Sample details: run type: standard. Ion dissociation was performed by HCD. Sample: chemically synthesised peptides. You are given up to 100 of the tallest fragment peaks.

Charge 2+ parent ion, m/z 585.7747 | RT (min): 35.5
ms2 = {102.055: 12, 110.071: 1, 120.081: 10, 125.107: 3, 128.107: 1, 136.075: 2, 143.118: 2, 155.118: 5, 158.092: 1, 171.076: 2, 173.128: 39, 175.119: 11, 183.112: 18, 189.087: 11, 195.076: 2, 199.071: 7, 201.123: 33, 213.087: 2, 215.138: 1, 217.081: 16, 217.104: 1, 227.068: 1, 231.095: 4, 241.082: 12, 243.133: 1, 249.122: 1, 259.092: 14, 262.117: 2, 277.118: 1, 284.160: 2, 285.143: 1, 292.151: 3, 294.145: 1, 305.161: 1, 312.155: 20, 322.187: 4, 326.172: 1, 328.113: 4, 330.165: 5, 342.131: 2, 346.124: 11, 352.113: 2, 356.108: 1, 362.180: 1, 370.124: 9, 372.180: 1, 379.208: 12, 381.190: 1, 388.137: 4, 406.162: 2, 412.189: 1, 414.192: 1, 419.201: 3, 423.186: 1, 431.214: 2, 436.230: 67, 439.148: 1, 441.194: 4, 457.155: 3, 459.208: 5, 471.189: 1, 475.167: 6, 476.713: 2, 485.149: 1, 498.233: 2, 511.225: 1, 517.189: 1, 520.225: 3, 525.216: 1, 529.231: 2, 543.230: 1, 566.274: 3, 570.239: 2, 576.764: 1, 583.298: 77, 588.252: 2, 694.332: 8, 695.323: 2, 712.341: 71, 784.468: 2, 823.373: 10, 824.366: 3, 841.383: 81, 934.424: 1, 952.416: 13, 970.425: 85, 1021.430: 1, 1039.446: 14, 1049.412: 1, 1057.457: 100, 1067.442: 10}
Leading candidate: LSEEEFGGFR - confident, 99%
Monoisotopic mass: 1169.5353 Da
Matched intensity: 92%
Observed mass: 1169.535 Da
Stretches of unproven order: none
Peak assignments: 175.119 (y1) | 322.187 (y2) | 379.208 (y3) | 436.230 (y4) | 583.298 (y5) | 292.151 (y5 2+) | 712.341 (y6) | 841.383 (y7) | 970.425 (y8) | 1057.457 (y9) | 529.231 (y9 2+) | 201.123 (b2) | 330.165 (b3) | 459.208 (b4) | 588.252 (b5) | 158.092 (y1-NH3) | 305.161 (y2-NH3) | 362.180 (y3-NH3) | 419.201 (y4-NH3) | 566.274 (y5-NH3) | 694.332 (y6-H2O) | 823.373 (y7-H2O) | 412.189 (y7-H2O 2+) | 952.416 (y8-H2O) | 476.713 (y8-H2O 2+) | 1039.446 (y9-H2O) | 520.225 (y9-H2O 2+) | 183.112 (b2-H2O) | 312.155 (b3-H2O) | 441.194 (b4-H2O) | 570.239 (b5-H2O) | 173.128 (a2) | 431.214 (a4) | 576.764 (precursor-H2O 2+) | 189.087 (internal SE-CO) | 199.071 (internal SE-H2O) | 217.081 (internal SE) | 241.082 (internal EE-H2O) | 249.122 (internal EF-CO) | 259.092 (internal EE) | 262.117 (internal FGG) | 277.118 (internal EF) | 328.113 (internal SEE-H2O) | 346.124 (internal SEE) | 370.124 (internal EEE-H2O) | 388.137 (internal EEE) | 406.162 (internal EEF) | 475.167 (internal SEEE) | 102.055 (imm E) | 120.081 (imm F)